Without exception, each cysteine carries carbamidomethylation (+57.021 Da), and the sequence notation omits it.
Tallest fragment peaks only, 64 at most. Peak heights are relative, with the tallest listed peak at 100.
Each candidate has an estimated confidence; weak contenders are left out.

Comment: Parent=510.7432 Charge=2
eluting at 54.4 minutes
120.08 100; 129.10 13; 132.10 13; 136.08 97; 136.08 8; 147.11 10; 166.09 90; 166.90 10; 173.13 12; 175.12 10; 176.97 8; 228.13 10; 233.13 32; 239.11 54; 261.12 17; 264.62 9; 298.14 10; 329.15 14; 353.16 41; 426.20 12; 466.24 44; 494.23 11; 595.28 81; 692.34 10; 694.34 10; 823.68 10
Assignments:
120.08 imm F
136.08 imm Y
166.09 y1
228.13 NL internal
233.13 PY-CO internal
239.11 b2
261.12 PY internal
298.14 b5++
329.15 y2
353.16 b3
426.20 y3
466.24 b4
595.28 b5
692.34 b6
ID: THNLEPYF (almost certain)
PTMs: none
Formula: C48H65N11O14
Theoretical neutral mass: 1019.4712 Da
Matched intensity: 83%
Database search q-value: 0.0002
Protein match: Keratin, type II cytoskeletal 1 (KRT1, P04264)
Species: Homo sapiens
Observed mass: 1019.472 Da
Order not shown by the fragments: T1-H2

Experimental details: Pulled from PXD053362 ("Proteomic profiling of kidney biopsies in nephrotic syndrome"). This one is from Homo sapiens. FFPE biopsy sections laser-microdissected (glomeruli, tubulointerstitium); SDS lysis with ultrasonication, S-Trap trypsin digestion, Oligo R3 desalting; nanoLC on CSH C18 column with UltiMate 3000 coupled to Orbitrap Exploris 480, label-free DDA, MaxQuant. The sample: material: laser-microdissected kidney biopsy tissue (FFPE); clinical group: idiopathic nephrotic syndrome. The protein sample was treated with trypsin for digestion. Peptides were fragmented with HCD and the spectra were recorded on Orbitrap Exploris 480.